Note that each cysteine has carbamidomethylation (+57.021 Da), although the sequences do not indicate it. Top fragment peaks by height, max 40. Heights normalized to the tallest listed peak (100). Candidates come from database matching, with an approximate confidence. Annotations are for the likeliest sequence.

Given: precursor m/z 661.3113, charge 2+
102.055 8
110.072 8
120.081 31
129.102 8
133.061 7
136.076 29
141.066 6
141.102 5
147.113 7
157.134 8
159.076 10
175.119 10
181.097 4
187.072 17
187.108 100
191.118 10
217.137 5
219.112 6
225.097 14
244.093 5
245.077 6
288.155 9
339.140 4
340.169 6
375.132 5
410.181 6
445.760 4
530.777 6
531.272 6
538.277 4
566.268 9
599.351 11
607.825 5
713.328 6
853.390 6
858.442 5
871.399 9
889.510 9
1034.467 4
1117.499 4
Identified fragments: {"y2": 187.108, "y3": 288.155, "b2": 225.097, "b3": 339.140, "b4": 410.181, "b6": 566.268, "b7": 713.328, "b9": 871.399, "b10": 1034.467, "b9-H2O": 853.390, "b11-H2O": 1117.499, "internal SA-H2O": 141.066, "internal SA": 159.076, "Imm-H": 110.072, "Imm-F": 120.081, "Imm-Y": 136.076}
Possible peptides:
* SHNAGVFSAYTPA (99%)
Chemical formula: C59H84N16O19; Theoretical neutral mass: 1320.6099 Da; Error: -1.4 ppm; Specificity: one end was not made by the enzyme

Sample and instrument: enzyme=trypsin. Fragmentation: HCD; instrument: Q Exactive HF.